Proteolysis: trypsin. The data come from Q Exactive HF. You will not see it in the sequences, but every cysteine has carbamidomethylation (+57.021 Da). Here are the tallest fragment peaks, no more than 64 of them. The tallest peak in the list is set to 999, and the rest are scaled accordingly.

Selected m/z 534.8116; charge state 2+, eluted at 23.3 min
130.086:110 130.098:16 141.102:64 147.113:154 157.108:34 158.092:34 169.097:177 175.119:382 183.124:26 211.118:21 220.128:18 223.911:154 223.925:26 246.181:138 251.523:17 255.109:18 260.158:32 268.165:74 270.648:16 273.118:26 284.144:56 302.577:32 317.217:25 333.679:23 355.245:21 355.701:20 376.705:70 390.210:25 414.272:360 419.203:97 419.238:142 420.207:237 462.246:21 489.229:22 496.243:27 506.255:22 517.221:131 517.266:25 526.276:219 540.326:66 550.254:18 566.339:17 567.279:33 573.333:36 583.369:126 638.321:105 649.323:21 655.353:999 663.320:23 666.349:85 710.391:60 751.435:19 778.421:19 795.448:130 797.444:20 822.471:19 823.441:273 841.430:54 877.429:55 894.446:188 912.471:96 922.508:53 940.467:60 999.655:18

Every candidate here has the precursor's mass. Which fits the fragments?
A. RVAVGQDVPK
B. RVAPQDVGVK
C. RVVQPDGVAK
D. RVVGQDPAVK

Candidate D: RVVGQDPAVK.

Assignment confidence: 0.99
Explained peaks:
147.113 → y1+
246.181 → y2+
317.217 → y3+
414.272 → y4+
355.245 → b3+
540.326 → b5+
655.353 → b6+
376.705 → b7++
823.441 → b8+
922.508 → b9+
130.086 → y1-NH3+
638.321 → b6-NH3+
795.448 → a8+
141.102 → internal-PA-CO
169.097 → internal-PA
268.165 → internal-PAV